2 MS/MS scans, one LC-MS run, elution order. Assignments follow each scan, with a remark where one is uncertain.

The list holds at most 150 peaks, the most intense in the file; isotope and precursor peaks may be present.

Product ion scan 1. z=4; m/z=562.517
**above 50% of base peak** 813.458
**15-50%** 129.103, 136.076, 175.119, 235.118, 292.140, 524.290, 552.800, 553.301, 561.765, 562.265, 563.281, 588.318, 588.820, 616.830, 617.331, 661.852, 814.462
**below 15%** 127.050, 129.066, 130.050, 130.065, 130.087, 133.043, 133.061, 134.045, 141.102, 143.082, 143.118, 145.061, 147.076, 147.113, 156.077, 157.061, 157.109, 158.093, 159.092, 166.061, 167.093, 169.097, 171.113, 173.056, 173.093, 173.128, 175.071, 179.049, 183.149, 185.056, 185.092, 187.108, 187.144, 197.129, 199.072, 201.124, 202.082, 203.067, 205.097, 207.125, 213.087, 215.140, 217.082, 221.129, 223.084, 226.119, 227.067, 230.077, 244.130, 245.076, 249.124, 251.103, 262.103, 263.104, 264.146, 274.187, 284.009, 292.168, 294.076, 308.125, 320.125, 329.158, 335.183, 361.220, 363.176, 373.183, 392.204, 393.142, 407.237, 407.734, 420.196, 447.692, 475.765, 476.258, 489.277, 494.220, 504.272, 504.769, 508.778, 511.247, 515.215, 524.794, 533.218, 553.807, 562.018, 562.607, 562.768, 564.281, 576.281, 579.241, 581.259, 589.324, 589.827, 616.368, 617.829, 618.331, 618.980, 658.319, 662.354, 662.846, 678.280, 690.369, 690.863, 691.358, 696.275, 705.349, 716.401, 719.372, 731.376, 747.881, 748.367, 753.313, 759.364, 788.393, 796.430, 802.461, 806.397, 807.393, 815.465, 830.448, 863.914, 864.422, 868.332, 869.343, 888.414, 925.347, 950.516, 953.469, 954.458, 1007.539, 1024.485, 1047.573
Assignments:
immonium Y: 136.076
y(1)-H2O: 157.109
y(1)-NH3: 158.093
y(1): 175.119
a(2): 202.082
int. GAP: 226.119
b(2): 230.077
y(2): 274.187
int. DFG: 320.125
y(3): 361.220
int. HPQ: 363.176
b(3): 393.142
y(7)++: 407.237
y(8)++: 475.765
y(4): 489.277
y(9)++: 524.290
y(9)++ M+1: 524.794
y(16)+++: 576.281
y(11)++: 588.318
y(11)++ M+1: 588.820
y(11)++ M+2: 589.324
y(11)++ M+3: 589.827
y(17)+++: 618.980
y(12)++: 661.852
y(12)++ M+1: 662.354
y(6): 716.401
y(13)++: 719.372
y(7)-NH3: 796.430
y(15)++: 806.397
y(7): 813.458
y(7) M+1: 814.462
y(7) M+2: 815.465
y(16)++: 863.914
y(16)++ M+1: 864.422
b(8): 925.347
y(8): 950.516
y(9): 1047.573
ID: (cam)-GDYKDSSDFGAPHPQVQSVR
Probability correct: 35%
Runners-up: GDYK(cam)DSSDFGAPHPQVQSVR (20%); GD(cam)YKDSSDFGAPHPQVQSVR (15%)
The doubt is over which residue is modified.

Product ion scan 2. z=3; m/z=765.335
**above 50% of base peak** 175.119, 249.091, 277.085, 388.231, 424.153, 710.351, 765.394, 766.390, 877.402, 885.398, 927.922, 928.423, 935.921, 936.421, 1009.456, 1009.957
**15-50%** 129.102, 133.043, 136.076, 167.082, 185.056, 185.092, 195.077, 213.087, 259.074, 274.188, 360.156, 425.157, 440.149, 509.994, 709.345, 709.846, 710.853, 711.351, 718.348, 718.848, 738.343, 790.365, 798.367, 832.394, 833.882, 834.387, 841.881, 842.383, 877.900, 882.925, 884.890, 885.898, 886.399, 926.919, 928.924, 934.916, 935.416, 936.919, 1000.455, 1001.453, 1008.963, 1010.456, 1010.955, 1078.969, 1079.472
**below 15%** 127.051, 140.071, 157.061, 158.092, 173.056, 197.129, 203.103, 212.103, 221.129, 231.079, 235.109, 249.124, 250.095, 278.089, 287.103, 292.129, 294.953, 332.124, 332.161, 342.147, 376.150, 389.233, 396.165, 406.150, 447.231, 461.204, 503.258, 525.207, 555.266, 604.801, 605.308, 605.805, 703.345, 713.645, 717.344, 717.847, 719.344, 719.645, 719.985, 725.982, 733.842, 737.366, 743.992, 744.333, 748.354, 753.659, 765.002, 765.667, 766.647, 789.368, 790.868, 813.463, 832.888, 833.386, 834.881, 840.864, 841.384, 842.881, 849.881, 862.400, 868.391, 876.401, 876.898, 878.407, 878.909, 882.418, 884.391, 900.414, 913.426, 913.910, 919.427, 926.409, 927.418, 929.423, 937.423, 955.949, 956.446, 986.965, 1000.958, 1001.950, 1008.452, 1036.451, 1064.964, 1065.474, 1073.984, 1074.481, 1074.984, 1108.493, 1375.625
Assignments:
immonium C(cam): 133.043
y(1)-NH3: 158.092
y(1): 175.119
b(2)-CH4SO: 213.087
int. FT-CO: 221.129
int. SF: 235.109
a(2): 249.091
int. FT: 249.124
a(2) M+1: 250.095
b(2)-H2O: 259.074
y(2): 274.188
b(2): 277.085
b(2) M+1: 278.089
b(3)-CH4SO: 360.156
y(3): 388.231
y(3) M+1: 389.233
b(3): 424.153
b(3) M+1: 425.157
y(7)++: 447.231
b(4)-CH4SO: 461.204
y(4): 503.258
b(4): 525.207
y(9)++: 555.266
y(10)++: 604.801
y(10)++ M+1: 605.308
y(10)++ M+2: 605.805
y(12)-H2O++: 709.345
y(12)-H2O++ M+1: 709.846
y(12)++: 718.348
y(12)++ M+1: 718.848
y(12)++ M+2: 719.344
y(13)++: 798.367
y(14)++: 841.881
y(14)++ M+1: 842.383
y(14)++ M+2: 842.881
y(15)-H2O++: 876.401
y(15)-H2O++ M+1: 876.898
y(15)++: 885.398
y(15)++ M+1: 885.898
y(15)++ M+2: 886.399
y(16)-H2O++: 926.919
y(16)-H2O++ M+1: 927.418
y(16)++: 935.921
y(16)++ M+1: 936.421
y(16)++ M+2: 936.919
y(16)++ M+3: 937.423
y(17)-H2O++: 1000.455
y(17)-H2O++ M+1: 1000.958
y(17)-H2O++ M+2: 1001.453
y(17)-H2O++ M+3: 1001.950
y(17)++: 1009.456
y(17)++ M+1: 1009.957
y(17)++ M+2: 1010.456
y(17)++ M+3: 1010.955
y(18)-H2O++: 1064.964
y(18)-H2O++ M+1: 1065.474
y(18)++: 1073.984
y(18)++ M+1: 1074.481
y(18)++ M+2: 1074.984
ID: M(ox)EFTSSC(cam)P(ox)NVSERSFDNVR
Probability correct: 65%

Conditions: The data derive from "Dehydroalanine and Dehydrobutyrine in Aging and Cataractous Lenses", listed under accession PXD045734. The specimen is from Homo sapiens. Experimental condition: material: lens fiber cells; extract: urea-insoluble fraction; lens region: outer nucleus. Cleaved with trypsin. Data were collected with HCD fragmentation on Q Exactive.